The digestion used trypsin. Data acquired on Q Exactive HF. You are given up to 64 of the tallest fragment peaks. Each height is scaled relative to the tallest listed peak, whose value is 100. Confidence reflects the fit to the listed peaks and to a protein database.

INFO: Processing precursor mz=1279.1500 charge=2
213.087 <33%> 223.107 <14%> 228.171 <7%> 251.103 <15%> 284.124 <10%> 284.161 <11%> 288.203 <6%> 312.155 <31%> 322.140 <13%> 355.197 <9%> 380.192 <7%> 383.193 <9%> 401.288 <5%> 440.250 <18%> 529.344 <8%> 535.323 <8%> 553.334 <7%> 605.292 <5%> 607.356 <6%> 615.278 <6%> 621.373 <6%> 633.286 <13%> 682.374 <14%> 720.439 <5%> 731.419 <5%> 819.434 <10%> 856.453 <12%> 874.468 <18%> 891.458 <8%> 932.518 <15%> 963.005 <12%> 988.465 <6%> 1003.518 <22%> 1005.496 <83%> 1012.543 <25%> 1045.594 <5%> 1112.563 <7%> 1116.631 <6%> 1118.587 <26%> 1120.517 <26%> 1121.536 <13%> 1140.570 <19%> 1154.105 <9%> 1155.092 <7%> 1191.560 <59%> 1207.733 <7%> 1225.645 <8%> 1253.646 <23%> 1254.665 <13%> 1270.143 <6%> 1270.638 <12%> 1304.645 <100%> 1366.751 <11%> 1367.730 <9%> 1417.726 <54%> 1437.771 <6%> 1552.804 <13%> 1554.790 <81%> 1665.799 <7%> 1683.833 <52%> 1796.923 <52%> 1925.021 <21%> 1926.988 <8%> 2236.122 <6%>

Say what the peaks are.
288.203	y2 +IR
401.288	y3 +L
529.344	y4 +Q
731.419	y6 +AM
891.458	y7 +C[+57.0215]
1005.496	y8 +N
1120.517	y9 +D
1191.560	y10 +A
1304.645	y11 +L
1417.726	y12 +I
1554.790	y13 +H
1683.833	y14 +E
1796.923	y15 +L
1925.021	y16 +K
963.005	y16^2
1012.543	y17^2 +V
2236.122	y19 +PD
1118.587	y19^2
1154.105	y20^2 +A
251.103	b2 +SY
322.140	b3 +A
633.286	b6 +PDV
874.468	b8 +KL
1003.518	b9 +E
1140.570	b10 +H
1253.646	b11 +I
1366.751	b12 +L
1437.771	b13 +A
1552.804	b14 +D
988.465	y8-NH3
1665.799	y14-H2O
615.278	b6-H2O
856.453	b8-H2O
223.107	a2
605.292	a6
1270.143	parent-H2O^2
1270.638	parent-NH3^2
213.087	internal PD
228.171	internal VK
284.124	internal APD
312.155	internal PDV
380.192	internal LEH
383.193	internal APDV
440.250	internal PDVK
553.334	internal PDVKL
682.374	internal PDVKLE

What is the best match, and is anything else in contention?
SYAPDVKLEHILADNC[+57.0215]AMQLIR
ID confidence: 0.99

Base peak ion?
Identity of m/z 1304.645: y11 - the last 11 residues (LADNCAMQLIR), charge 1+.

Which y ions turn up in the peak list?
y2, y3, y4, y6, y7, y8, y9, y10, y11, y12, y13, y14, y15, y16, y17, y19 and y20.

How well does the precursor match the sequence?
Taking 1279.1487 as the calculated m/z, the error equals +1.0 ppm.